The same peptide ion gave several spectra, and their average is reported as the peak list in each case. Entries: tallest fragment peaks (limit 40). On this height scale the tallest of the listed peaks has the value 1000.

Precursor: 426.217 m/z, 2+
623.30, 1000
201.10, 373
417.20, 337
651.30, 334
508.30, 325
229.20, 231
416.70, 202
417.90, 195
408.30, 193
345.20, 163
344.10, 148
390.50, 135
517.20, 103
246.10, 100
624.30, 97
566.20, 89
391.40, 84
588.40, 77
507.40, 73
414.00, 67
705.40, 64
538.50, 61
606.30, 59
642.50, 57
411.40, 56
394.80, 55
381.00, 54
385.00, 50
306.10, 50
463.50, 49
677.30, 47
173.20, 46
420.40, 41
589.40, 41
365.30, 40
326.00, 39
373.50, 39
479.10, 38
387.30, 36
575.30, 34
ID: DLDYVAR, 0.99
Mods: none; Formula: C37H58N10O13; Monoisotopic mass: 850.4185 Da; Intensity explained: 55%; Backbone bonds with an ion: 5 of 6; From protein: Mitochondrial escape protein 2 (yme2, O94689); Organism: Schizosaccharomyces pombe; Order taken from the database: D1-L2
Annotated peaks: 201.10 -> a_2, 229.20 -> b_2, 246.10 -> y_2, 344.10 -> b_3, 345.20 -> y_3, 417.20 -> parent-H2O++, 508.30 -> y_4, 588.40 -> b_5-H2O, 623.30 -> y_5, 624.30 -> y_5 isotope, 677.30 -> b_6

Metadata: The sample was taken from Schizosaccharomyces pombe. The fragments were produced by CID. Fragment masses are of low resolution, good to about 0.5 m/z.